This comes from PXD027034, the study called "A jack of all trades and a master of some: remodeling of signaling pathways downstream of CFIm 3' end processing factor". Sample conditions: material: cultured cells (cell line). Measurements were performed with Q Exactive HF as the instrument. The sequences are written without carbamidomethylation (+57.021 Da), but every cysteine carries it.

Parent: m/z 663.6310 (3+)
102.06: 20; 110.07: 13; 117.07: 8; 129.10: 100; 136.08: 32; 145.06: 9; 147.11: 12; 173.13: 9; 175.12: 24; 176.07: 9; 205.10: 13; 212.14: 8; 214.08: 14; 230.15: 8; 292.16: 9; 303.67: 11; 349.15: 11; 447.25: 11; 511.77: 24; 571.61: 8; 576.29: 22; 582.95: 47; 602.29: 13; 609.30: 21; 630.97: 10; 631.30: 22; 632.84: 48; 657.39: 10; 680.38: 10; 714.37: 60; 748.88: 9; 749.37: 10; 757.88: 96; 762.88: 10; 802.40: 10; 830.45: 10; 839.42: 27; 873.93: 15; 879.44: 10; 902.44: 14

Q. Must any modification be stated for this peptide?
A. Yes, record phosphorylation on S3.

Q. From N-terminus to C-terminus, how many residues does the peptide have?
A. Length: 16 residues.

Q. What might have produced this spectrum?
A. SGS[Phospho]YSYLEERKPYSSR
Posterior probability: 98%

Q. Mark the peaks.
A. 102.06 = imm(E) | 117.07 = a2 | 136.08 = imm(Y) | 145.06 = b2 | 175.12 = y1 | 214.08 = b3-H3PO4 | 447.25 = y7^2 | 511.77 = y8^2 | 576.29 = y9^2 | 609.30 = y5 | 630.97 = p-H3PO4^3 | 631.30 = p-H3PO4^3 13C | 632.84 = y10^2 | 714.37 = y11^2 | 748.88 = y12-H2O^2 | 749.37 = y12-NH3^2 | 757.88 = y12^2 | 839.42 = y13^2 | 873.93 = y14-H3PO4^2 | 902.44 = y15-H3PO4^2

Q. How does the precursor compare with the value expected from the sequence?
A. The theoretical m/z is 663.6298, which gives an error of +1.8 ppm.

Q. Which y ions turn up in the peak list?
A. y1, y5, y7, y8, y9, y10, y11, y12 and y13.

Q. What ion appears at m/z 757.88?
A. m/z 757.88 is labelled y12^2, which refers to the last 12 residues (SYLEERKPYSSR), charge 2+.

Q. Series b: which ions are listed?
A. b2.